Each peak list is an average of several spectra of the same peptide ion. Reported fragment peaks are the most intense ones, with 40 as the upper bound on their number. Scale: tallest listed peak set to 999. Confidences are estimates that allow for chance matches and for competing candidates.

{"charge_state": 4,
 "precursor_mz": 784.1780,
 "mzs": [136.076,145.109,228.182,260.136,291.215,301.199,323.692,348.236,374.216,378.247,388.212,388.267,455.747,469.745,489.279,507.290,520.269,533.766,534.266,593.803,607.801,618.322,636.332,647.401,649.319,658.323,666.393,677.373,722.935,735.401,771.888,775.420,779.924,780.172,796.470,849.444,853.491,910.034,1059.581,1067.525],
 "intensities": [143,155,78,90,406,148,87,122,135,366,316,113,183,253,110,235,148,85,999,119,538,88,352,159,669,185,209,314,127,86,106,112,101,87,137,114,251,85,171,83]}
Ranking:
* (+144.10)-DK(+144.10)NEYEFTLNFLK(+144.10)PINVEESK(+144.10) (0.99)
Modifications: an iTRAQ 4-plex tag on the N-terminus, an iTRAQ 4-plex tag on K2, an iTRAQ 4-plex tag on K13 and an iTRAQ 4-plex tag on K21 | Bond coverage: 18 of 20 | Stretches of unproven order: K2-N3, P14-I15
Peak identities: 136.076 is imm(Y), 145.109 is cleaved tag, 260.136 is b1, 291.215 is y1, 323.692 is b3²⁺, 378.247 is y2, 388.212 is b4²⁺, 469.745 is b5²⁺, 489.279 is y3-H2O, 507.290 is y3, 534.266 is b6²⁺, 607.801 is b7²⁺, 618.322 is y4-H2O, 636.332 is y4, 647.401 is int NFLK(+144.10), 649.319 is b8-H2O²⁺, 658.323 is b8²⁺, 666.393 is y9²⁺, 722.935 is y10²⁺, 735.401 is y5, 771.888 is b10²⁺, 775.420 is b4, 779.924 is precursor-NH3⁴⁺, 780.172 is precursor-NH3⁴⁺ 13C, 796.470 is y11²⁺, 849.444 is y6, 853.491 is y12²⁺, 910.034 is y13²⁺, 1059.581 is y8, 1067.525 is b6

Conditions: The sample material stems from Plasmodium falciparum. Peptides were fragmented with HCD.